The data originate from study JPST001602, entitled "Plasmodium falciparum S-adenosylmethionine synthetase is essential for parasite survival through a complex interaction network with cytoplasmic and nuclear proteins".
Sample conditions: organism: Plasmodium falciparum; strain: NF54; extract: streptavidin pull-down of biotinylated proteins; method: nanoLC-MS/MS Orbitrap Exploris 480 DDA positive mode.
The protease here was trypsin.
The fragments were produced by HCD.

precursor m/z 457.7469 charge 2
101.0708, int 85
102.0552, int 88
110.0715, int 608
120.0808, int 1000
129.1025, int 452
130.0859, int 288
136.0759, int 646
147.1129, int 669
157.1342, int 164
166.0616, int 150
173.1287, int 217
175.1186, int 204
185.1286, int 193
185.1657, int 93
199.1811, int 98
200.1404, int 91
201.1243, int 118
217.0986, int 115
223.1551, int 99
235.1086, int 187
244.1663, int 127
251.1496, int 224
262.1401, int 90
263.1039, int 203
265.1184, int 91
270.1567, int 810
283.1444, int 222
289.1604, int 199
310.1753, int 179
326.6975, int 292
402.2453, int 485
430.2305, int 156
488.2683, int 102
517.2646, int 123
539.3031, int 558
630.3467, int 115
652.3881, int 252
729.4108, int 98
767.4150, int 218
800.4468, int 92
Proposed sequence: FDIHINR
Confidence: 99%
Elemental formula: C41H63N13O11
Explained intensity: 52%
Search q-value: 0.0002
Order taken from the database: none
What each peak is: Imm-F = 120.0808, y(4)^2 = 270.1567, Imm-H = 110.0715, y(4) = 539.3031, y(3) = 402.2453, y(5)^2 = 326.6975, y(5) = 652.3881, internal IH = 251.1496, y(6) = 767.4150, y(1) = 175.1186, b(2) = 263.1039, y(2) = 289.1604, a(2) = 235.1086, internal IH-CO = 223.1551